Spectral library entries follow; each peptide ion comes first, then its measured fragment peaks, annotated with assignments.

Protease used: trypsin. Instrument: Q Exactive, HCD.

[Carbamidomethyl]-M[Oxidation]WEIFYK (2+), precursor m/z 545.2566
84.05 [10] imm. E-H2O
84.08 [20] imm. K-NH3
86.10 [100] imm. L/I
96.78 [4]
101.07 [11]
102.06 [7] imm. E
110.07 [5]
112.09 [4]
113.07 [34]
120.08 [44] imm. F
129.10 [30] y1-H2O
130.07 [12]
130.09 [19] y1-NH3
131.08 [4]
136.08 [26] imm. Y
143.12 [13]
147.11 [31] y1
157.13 [9]
158.09 [6]
159.09 [10] imm. W
169.13 [8]
171.09 [4]
171.11 [5]
173.13 [4]
175.12 [16]
185.13 [8]
185.16 [4]
190.00 [4]
197.13 [7]
199.09 [23]
199.18 [11]
201.12 [7]
203.08 [6]
225.07 [4]
227.17 [4]
232.08 [4]
233.17 [4]
242.19 [5]
243.13 [4] internal EI
252.10 [4]
310.18 [27] y2
326.11 [5]
333.19 [6]
354.11 [5]
363.15 [10] a2
391.14 [5] b2
420.22 [13]
456.19 [4] b3-CH4SO
457.25 [16] y3
468.30 [4]
483.72 [10]
490.75 [5]
496.28 [6]
513.26 [26] precursor-CH4SO 2+
520.18 [6] b3
543.10 [4]
570.33 [15] y4
681.36 [4] y5-H2O
699.37 [24] y5
716.33 [5]
725.35 [8]
751.33 [6]
813.42 [5]
885.45 [7] y6
Match probability: 0.85

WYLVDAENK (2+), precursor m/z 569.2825
84.05 [11] imm. E-H2O
84.08 [16] imm. K-NH3
86.10 [100] imm. L/I
87.06 [14] imm. N
88.04 [6] imm. D
96.77 [7]
96.78 [5]
101.07 [12]
102.06 [6] imm. E
110.07 [9]
117.07 [5]
120.08 [32]
127.09 [7]
129.10 [36] y1-H2O
130.07 [10]
130.09 [7] y1-NH3
132.08 [8]
136.08 [30] imm. Y
141.10 [6]
143.12 [26]
147.11 [12] y1
158.09 [5]
159.09 [32] imm. W
169.10 [8]
170.06 [17]
171.11 [6]
173.09 [7]
175.12 [18]
182.08 [9]
183.06 [9]
183.11 [8]
185.13 [5]
185.16 [13]
187.11 [6]
187.14 [5]
200.14 [28]
201.09 [8]
201.12 [8]
204.13 [7]
228.13 [12]
250.12 [8]
258.14 [5]
261.16 [14] y2
287.14 [5]
303.13 [6]
305.13 [18]
322.16 [43] a2
333.12 [8]
350.15 [15] b2
418.22 [5]
461.24 [11] y4
476.24 [5] y8 2+
547.27 [7]
576.26 [13]
590.32 [9]
675.33 [19] y6
703.36 [7]
760.38 [15]
788.41 [29] y7
833.40 [6]
864.45 [8]
895.47 [6]
911.53 [18]
951.48 [12] y8
Match probability: 0.99

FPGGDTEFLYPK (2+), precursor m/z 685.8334
101.07 [7]
120.08 [42] imm. F
129.10 [94] y1-H2O
136.08 [22] imm. Y
147.11 [14] y1
155.08 [12]
169.13 [9]
174.12 [28]
175.12 [15]
185.09 [8]
187.11 [16]
197.13 [10]
201.12 [14]
217.13 [22] a2
226.15 [17] y2-H2O
240.13 [10]
244.17 [90] y2
245.13 [15] b2
268.17 [12]
284.16 [21]
285.16 [38]
286.17 [13]
302.17 [9]
327.13 [15] internal PGGD
329.19 [79]
351.20 [10]
356.19 [46]
357.14 [9]
367.23 [8]
369.21 [21]
383.23 [22]
385.24 [10]
387.22 [10]
401.24 [14]
407.23 [19] y3
434.24 [20]
452.25 [64]
468.28 [12]
469.28 [18]
470.26 [55]
488.27 [12]
524.31 [9]
533.31 [15]
551.32 [76]
569.33 [53]
587.34 [12]
612.30 [100] y11 2+
650.38 [11]
668.40 [8]
787.39 [24]
791.89 [8]
792.39 [10]
817.37 [10]
873.41 [10]
883.49 [22]
900.48 [15]
901.48 [19]
980.44 [11]
1013.56 [12]
1014.57 [14]
1069.51 [11] y9
1084.60 [18]
1085.60 [35]
1126.54 [36] y10
Match probability: 0.99

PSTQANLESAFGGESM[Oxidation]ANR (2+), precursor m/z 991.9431
167.08 [8] b2-H2O
175.12 [30] y1
185.09 [13] b2
230.11 [10] internal TQ
268.13 [21] b3-H2O
286.14 [10] b3
289.16 [11] y2
301.12 [8]
303.17 [12]
360.20 [13] y3
361.14 [17]
386.20 [8] a4
396.19 [13] b4-H2O
414.20 [43] b4
457.24 [11] a5
467.22 [9] b5-H2O
485.24 [46] b5
507.24 [9] y4
554.25 [18]
582.25 [36] b6-NH3
594.26 [28] y5
599.28 [38] b6
677.33 [9]
684.37 [13] a7
695.33 [25] b7-NH3
712.36 [36] b7
716.34 [8] y7-CH4SO
773.35 [28] y8-CH4SO
780.33 [26] y7
823.39 [8] b8-H2O
824.38 [20] b8-NH3
837.35 [89] y8
841.40 [29] b8
848.38 [12]
850.37 [7]
920.42 [21] y9-CH4SO
928.43 [11] b9
935.45 [10]
950.94 [9]
951.44 [17]
959.95 [79] precursor-CH4SO 2+
973.94 [8]
974.43 [25]
975.45 [11]
981.47 [10] b10-H2O
982.46 [15]
982.94 [54] precursor-H2O 2+
983.44 [75] precursor-H2O 2+ M+1
984.42 [100] y9
999.47 [14] b10
1055.45 [43] y10
1078.49 [36] y11-CH4SO
1134.56 [9]
1142.49 [96] y11
1146.55 [13] b11
1207.54 [36] y12-CH4SO
1253.52 [9] y12-H2O
1271.53 [98] y12
1320.62 [13] y13-CH4SO
1384.61 [45] y13
1434.66 [19] y14-CH4SO
1498.66 [51] y14
1505.69 [14] y15-CH4SO
1569.69 [40] y15
Match probability: 0.99

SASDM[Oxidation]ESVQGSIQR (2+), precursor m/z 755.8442
120.08 [8]
129.10 [7]
131.08 [17] a2
159.08 [20] b2
171.08 [14]
171.11 [9]
175.12 [24] y1
212.14 [5]
216.13 [6]
228.10 [5] b3-H2O
242.15 [15] internal IQ
244.13 [4]
246.11 [7] b3
263.07 [6] internal DM[Oxidation]
277.09 [10] internal M[Oxidation]E
303.18 [27] y2
310.14 [41]
332.09 [5] internal SDM[Oxidation]-H2O
341.18 [8]
343.13 [6] b4-H2O
350.10 [13] internal SDM[Oxidation]
361.14 [9] b4
392.11 [6] internal DM[Oxidation]E
394.21 [5]
412.22 [6]
416.26 [14] y3
461.13 [7]
479.14 [13] internal SDM[Oxidation]E
480.25 [26]
490.16 [9] b5-H2O
503.29 [15] y4
508.17 [8] b5
560.31 [91] y5
566.17 [4]
573.22 [6] b6-CH4SO
575.78 [7] y10 2+
619.20 [8] b6-H2O
637.21 [10] b6
644.81 [5] y12-CH4SO 2+
647.23 [6]
650.31 [40]
660.24 [5] b7-CH4SO
667.80 [6] y12-H2O 2+
671.35 [10] y6-NH3
676.81 [5] y12 2+
688.37 [100] y6
702.86 [4]
706.23 [4] b7-H2O
714.84 [8]
723.84 [17] precursor-CH4SO 2+
724.24 [4] b7
746.84 [15] precursor-H2O 2+
759.31 [4]
787.44 [41] y7
805.30 [8] b8-H2O
823.31 [4] b8
857.44 [5] y8-NH3
874.47 [70] y8
951.45 [8]
986.50 [5] y9-NH3
1003.52 [46] y9
1150.55 [10] y10
1265.57 [7] y11
1352.60 [7] y12
Match probability: 0.99